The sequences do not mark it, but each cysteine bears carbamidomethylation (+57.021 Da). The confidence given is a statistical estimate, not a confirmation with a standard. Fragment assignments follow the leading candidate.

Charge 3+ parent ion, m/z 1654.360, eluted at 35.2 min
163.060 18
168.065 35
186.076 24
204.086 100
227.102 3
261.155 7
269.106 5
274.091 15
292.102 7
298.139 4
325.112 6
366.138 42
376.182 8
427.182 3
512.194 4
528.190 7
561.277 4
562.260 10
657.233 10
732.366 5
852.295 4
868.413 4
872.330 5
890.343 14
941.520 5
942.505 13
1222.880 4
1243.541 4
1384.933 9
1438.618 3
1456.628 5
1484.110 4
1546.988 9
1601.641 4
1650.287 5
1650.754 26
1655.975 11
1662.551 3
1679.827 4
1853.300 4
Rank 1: no confident match
Observed mass: 4960.058 Da

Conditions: Cleaved with trypsin. Acquired with HCD fragmentation.